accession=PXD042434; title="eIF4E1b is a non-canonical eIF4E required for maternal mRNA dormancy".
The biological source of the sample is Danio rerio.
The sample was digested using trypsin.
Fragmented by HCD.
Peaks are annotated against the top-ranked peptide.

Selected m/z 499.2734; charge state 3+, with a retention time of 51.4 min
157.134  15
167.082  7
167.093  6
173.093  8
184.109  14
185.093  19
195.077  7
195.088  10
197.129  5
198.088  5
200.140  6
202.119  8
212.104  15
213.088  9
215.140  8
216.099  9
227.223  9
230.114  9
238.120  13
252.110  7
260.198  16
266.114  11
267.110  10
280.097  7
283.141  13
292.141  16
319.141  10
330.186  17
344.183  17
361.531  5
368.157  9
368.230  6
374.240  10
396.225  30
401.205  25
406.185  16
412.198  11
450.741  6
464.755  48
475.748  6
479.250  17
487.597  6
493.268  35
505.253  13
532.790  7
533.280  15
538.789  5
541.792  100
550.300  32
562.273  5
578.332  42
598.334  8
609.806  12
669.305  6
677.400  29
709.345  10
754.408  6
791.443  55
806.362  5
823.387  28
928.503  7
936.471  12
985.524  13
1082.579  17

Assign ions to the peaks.
260.198 → y2 +IK
374.240 → y3 +N
578.332 → y5 +GF
677.400 → y6 +V
791.443 → y7 +N
396.225 → y7++
928.503 → y8 +H
464.755 → y8++
985.524 → y9 +G
493.268 → y9++
1082.579 → y10 +P
541.792 → y10++
598.334 → y11++ +L
230.114 → b2 +QT
533.280 → y10-NH3++
212.104 → b2-H2O
213.088 → b2-NH3
283.141 → b3-H2O
550.300 → b6-H2O
344.183 → b7-H2O++
401.205 → b8-H2O++
450.741 → b9-H2O++
479.250 → b10-H2O++
609.806 → b12-H2O++
202.119 → a2
167.093 → internal GH-CO
173.093 → internal TA
195.088 → internal GH
252.110 → internal HN
292.141 → internal PGH
319.141 → internal GFN
406.185 → internal PGHN
505.253 → internal PGHNV
562.273 → internal PGHNVG

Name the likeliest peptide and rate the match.
QTALPGHNVGFNIK
Probability correct: 99%
Other candidates: none

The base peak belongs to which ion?
m/z 541.792 is assigned as y10++, that is, the last 10 residues (PGHNVGFNIK), charge 2+.